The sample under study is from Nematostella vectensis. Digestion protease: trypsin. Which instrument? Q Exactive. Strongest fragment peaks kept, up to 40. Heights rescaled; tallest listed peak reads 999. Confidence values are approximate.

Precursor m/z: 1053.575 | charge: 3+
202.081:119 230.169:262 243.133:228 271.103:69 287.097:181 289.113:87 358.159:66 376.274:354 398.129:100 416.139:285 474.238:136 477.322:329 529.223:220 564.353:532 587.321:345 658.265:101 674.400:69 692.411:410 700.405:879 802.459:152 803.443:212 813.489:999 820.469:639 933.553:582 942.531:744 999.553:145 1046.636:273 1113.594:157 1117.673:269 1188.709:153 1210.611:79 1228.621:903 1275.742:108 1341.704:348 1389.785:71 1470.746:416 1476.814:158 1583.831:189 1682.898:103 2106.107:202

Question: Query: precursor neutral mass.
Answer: Take the m/z, subtract 1.00728, multiply what remains by 3, and you get 3157.703 Da.

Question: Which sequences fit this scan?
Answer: (tmt)-DEIIIEGNDIELVSNSAALIQQSTK(tmt), confident

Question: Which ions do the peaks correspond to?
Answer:
mz,ion
202.081,int(SN)
230.169,cleaved tag
243.133,int(EI)
271.103,int(SNS-18)
287.097,int(GND)
289.113,int(SNS)
358.159,int(DIE)
376.274,y1
416.139,int(EGND)
474.238,b2
477.322,y2
564.353,y3
587.321,b3
674.400,y4-18
692.411,y4
700.405,b4
802.459,y5-18
803.443,y5-17
813.489,b5
820.469,y5
933.553,y6
942.531,b6
999.553,b7
1046.636,y7
1113.594,b8
1117.673,y8
1188.709,y9
1210.611,b9-18
1228.621,b9
1275.742,y10
1341.704,b10
1389.785,y11
1470.746,b11
1476.814,y12
1583.831,b12
1682.898,b13

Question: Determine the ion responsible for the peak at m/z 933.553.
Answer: Peak at m/z 933.553, assigned y6: the last 6 residues (IQQSTK), charge 1+.

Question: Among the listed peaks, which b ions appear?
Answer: b2, b3, b4, b5, b6, b7, b8, b9, b10, b11, b12 and b13.

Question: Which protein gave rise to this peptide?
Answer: Large ribosomal subunit protein uL6 (NEMVEDRAFT_v1g242566, A7S3C2), residues 140 to 164.